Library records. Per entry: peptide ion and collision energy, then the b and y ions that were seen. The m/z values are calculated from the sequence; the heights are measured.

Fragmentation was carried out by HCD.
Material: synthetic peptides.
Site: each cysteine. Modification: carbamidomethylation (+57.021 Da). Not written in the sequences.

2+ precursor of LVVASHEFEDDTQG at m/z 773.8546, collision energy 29
{204.098, 509} y2,
{213.160, 999} b2,
{305.146, 140} y3,
{312.228, 210} b3,
{383.265, 50} b4,
{420.173, 20} y4,
{470.297, 30} b5,
{506.759, 20} b9^2,
{535.199, 10} y5,
{564.272, 40} b10^2,
{607.356, 110} b6,
{621.786, 90} b11^2,
{672.309, 240} b12^2,
{736.399, 310} b7,
{883.467, 250} b8,
{1012.510, 320} b9,
{1077.412, 20} y9,
{1127.537, 250} b10,
{1164.444, 30} y10,
{1235.481, 60} y11,
{1242.564, 549} b11,
{1334.550, 80} y12,
{1343.611, 250} b12

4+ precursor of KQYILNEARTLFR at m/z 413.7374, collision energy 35
{175.119, 899} y1,
{257.161, 78} b2,
{322.187, 111} y2,
{346.714, 33} y5^2,
{382.232, 433} y6^2,
{420.224, 255} b3,
{435.271, 78} y3,
{446.754, 233} y7^2,
{503.775, 999} y8^2,
{533.308, 300} b4,
{536.319, 122} y4,
{560.317, 377} y9^2,
{609.336, 55} b10^2,
{646.392, 44} b5

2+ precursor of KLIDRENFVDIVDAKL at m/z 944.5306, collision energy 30
{260.197, 705} y2,
{331.234, 647} y3,
{446.261, 411} y4,
{470.297, 118} b4,
{545.329, 235} y5,
{558.314, 118} b9^2,
{615.828, 999} b10^2,
{672.370, 588} b11^2,
{721.904, 235} b12^2,
{773.440, 118} y7,
{779.417, 941} b13^2,
{814.936, 411} b14^2,
{869.484, 118} b7,
{878.983, 588} b15^2,
{1016.552, 118} b8,
{1115.621, 235} b9,
{1230.648, 529} b10,
{1343.732, 176} b11,
{1442.800, 176} b12,
{1557.827, 176} b13

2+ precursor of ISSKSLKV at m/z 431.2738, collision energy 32
{118.086, 240} y1,
{201.123, 380} b2,
{246.181, 420} y2,
{287.700, 40} y5^2,
{331.216, 130} y6^2,
{359.265, 120} y3,
{372.734, 60} b7^2,
{374.732, 529} y7^2,
{416.250, 220} b4,
{446.297, 320} y4,
{503.282, 569} b5,
{574.392, 140} y5,
{616.366, 80} b6,
{661.424, 390} y6,
{744.461, 30} b7,
{748.456, 999} y7

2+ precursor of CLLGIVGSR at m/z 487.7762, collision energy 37
{175.119, 120} y1,
{262.151, 20} y2,
{274.122, 370} b2,
{319.172, 120} y3,
{387.206, 110} b3,
{418.241, 250} y4,
{444.228, 30} b4,
{531.325, 110} y5,
{588.346, 889} y6,
{701.430, 999} y7,
{814.515, 70} y8

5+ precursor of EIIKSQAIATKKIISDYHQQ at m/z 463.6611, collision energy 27
{147.076, 914} y1,
{243.134, 68} b2,
{275.135, 203} y2,
{288.132, 51} y4^2,
{389.162, 68} y6^2,
{412.194, 203} y3,
{454.245, 356} y11^3,
{477.925, 220} y12^3,
{515.619, 220} y13^3,
{528.308, 559} b10^2,
{539.298, 593} y14^3,
{566.293, 203} y9^2,
{575.257, 491} y4,
{581.984, 135} y15^3,
{610.995, 965} y16^3,
{630.341, 186} y10^2,
{653.693, 694} y17^3,
{680.865, 356} y11^2,
{690.284, 237} y5,
{716.383, 999} y12^2,
{772.925, 186} y13^2,
{777.316, 660} y6,
{808.444, 271} y14^2,
{890.400, 186} y7,
{1003.484, 85} y8

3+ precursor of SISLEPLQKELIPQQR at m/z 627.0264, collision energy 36
{175.119, 70} y1,
{201.123, 310} b2,
{264.648, 80} y4^2,
{288.155, 60} b3,
{303.178, 30} y2,
{431.236, 50} y3,
{506.301, 30} y8^2,
{528.289, 999} y4,
{530.282, 20} b5,
{570.330, 30} y9^2,
{626.872, 20} y10^2,
{641.373, 180} y5,
{675.399, 270} y11^2,
{676.395, 50} b12^2,
{739.920, 20} y12^2,
{740.419, 20} b7,
{754.457, 210} y6,
{796.462, 20} y13^2,
{839.978, 110} y14^2,
{883.500, 300} y7,
{1011.595, 270} y8,
{1125.615, 40} b10,
{1139.653, 100} y9,
{1238.699, 20} b11,
{1252.737, 40} y10,
{1349.790, 110} y11,
{1351.783, 20} b12

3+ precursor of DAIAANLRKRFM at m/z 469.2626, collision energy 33
{187.071, 100} b2,
{300.155, 20} b3,
{482.779, 20} y7^2,
{518.298, 180} y8^2,
{553.816, 999} y9^2,
{581.323, 10} y4,
{610.358, 519} y10^2,
{645.877, 20} y11^2

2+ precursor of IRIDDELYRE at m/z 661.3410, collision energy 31
{148.060, 549} y1,
{270.192, 140} b2,
{304.162, 60} y2,
{383.277, 50} b3,
{467.225, 390} y3,
{498.303, 539} b4,
{580.309, 649} y4,
{587.814, 559} b9^2,
{604.799, 80} y9^2,
{613.330, 999} b5,
{709.352, 809} y5,
{742.373, 330} b6,
{824.378, 390} y6,
{855.457, 370} b7,
{939.405, 170} y7,
{1018.520, 170} b8,
{1052.490, 370} y8

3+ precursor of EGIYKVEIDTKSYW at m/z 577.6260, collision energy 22
{187.071, 74} b2,
{205.097, 579} y1,
{300.155, 42} b3,
{342.671, 63} y5^2,
{368.160, 42} y2,
{400.185, 116} y6^2,
{410.216, 11} b7^2,
{455.193, 21} y3,
{456.727, 231} y7^2,
{521.248, 11} y8^2,
{570.782, 42} y9^2,
{583.287, 126} y4,
{634.830, 579} y10^2,
{682.359, 21} b12^2,
{684.335, 442} y5,
{690.382, 32} b6,
{716.361, 683} y11^2,
{763.891, 74} b13^2,
{772.903, 116} y12^2,
{799.362, 873} y6,
{801.414, 999} y13^2,
{819.425, 84} b7,
{912.446, 252} y7,
{1041.489, 42} y8,
{1047.536, 11} b9,
{1140.557, 11} y9

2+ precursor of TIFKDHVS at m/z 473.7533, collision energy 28
{205.118, 80} y2,
{215.139, 350} b2,
{342.177, 60} y3,
{366.687, 180} y6^2,
{371.698, 170} b6^2,
{421.232, 120} b7^2,
{423.229, 70} y7^2,
{457.204, 60} y4,
{585.299, 130} y5,
{605.329, 40} b5,
{732.367, 999} y6,
{742.388, 420} b6,
{845.452, 40} y7

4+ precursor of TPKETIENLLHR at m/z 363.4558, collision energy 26
{156.593, 60} y2^2,
{175.119, 350} y1,
{199.108, 30} b2,
{213.135, 70} y3^2,
{228.626, 20} b4^2,
{269.677, 100} y4^2,
{279.150, 40} b5^2,
{298.843, 30} y7^3,
{312.178, 999} y2,
{326.698, 150} y5^2,
{327.203, 90} b3,
{335.692, 20} b6^2,
{391.219, 310} y6^2,
{418.238, 40} y10^3,
{425.262, 949} y3,
{447.761, 100} y7^2,
{450.589, 320} y11^3,
{456.245, 130} b4,
{457.235, 70} b8^2,
{498.285, 50} y8^2,
{538.346, 350} y4,
{557.293, 410} b5,
{562.807, 80} y9^2,
{626.854, 130} y10^2,
{652.389, 340} y5,
{670.377, 40} b6,
{781.432, 200} y6,
{799.420, 40} b7,
{894.516, 30} y7,
{913.463, 40} b8,
{995.563, 20} y8

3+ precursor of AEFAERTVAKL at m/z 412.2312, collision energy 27
{132.102, 40} y1,
{201.087, 320} b2,
{260.197, 110} y2,
{331.234, 50} y3,
{344.229, 20} y6^2,
{348.155, 20} b3,
{408.751, 60} y7^2,
{444.269, 270} y8^2,
{517.803, 999} y9^2,
{582.325, 190} y10^2,
{816.494, 30} y7,
{887.531, 30} y8,
{904.452, 60} b8

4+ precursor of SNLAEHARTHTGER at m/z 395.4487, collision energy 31
{175.119, 210} y1,
{202.082, 500} b2,
{231.619, 40} y4^2,
{300.148, 30} y5^2,
{304.162, 30} y2,
{315.166, 30} b3,
{350.672, 20} y6^2,
{355.516, 769} y9^3,
{361.183, 230} y3,
{398.531, 260} y10^3,
{422.210, 759} y11^3,
{425.878, 50} b12^3,
{428.723, 130} y7^2,
{459.904, 480} y12^3,
{462.231, 300} y4,
{464.241, 819} y8^2,
{497.919, 30} y13^3,
{515.246, 40} b5,
{532.771, 999} y9^2,
{597.292, 839} y10^2,
{599.290, 60} y5,
{632.811, 979} y11^2,
{638.313, 200} b12^2,
{689.353, 40} y12^2,
{700.337, 50} y6